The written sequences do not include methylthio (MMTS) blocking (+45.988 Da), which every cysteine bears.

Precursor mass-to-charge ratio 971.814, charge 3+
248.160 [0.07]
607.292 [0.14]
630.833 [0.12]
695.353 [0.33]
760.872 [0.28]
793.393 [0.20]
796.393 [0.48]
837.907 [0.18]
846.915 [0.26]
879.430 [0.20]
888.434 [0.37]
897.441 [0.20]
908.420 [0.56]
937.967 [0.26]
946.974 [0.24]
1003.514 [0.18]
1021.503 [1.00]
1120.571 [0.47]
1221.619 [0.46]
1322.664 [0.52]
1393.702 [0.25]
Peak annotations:
| m/z | ion |
|---|---|
| 248.160 | y2+ |
| 607.292 | y5+ |
| 630.833 | b12++ |
| 695.353 | b13++ |
| 760.872 | b14++ |
| 793.393 | y7+ |
| 796.393 | b15++ |
| 837.907 | b16-H2O++ |
| 846.915 | b16++ |
| 888.434 | b17-H2O++ |
| 897.441 | b17++ |
| 908.420 | y8+ |
| 937.967 | b18-H2O++ |
| 946.974 | b18++ |
| 1003.514 | b19++ |
| 1021.503 | y9+ |
| 1120.571 | y10+ |
| 1221.619 | y11+ |
| 1322.664 | y12+ |
| 1393.702 | y13+ |
Matches:
#1 KKGEFVGNATLDEMATTVLDSVTEETK (confidence 90%)
Modifications: none | Theoretical neutral mass: 2912.4325 Da | Cleavages seen: 11 of 26 | From protein: Piwi domain-containing protein (HPBE_LOCUS10154, A0A183FQV4) | Species: Heligmosomoides polygyrus | Residues the ladder does not order: K1-D12, S21-V22, T23-E25, T26-K27

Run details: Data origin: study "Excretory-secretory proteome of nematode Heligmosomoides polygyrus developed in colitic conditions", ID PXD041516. organism=Heligmosomoides polygyrus bakeri. Experimental condition: material: excretory-secretory products; time: L4 stage (6 days post infection). enzyme=trypsin. Spectra were acquired on LTQ Orbitrap Elite.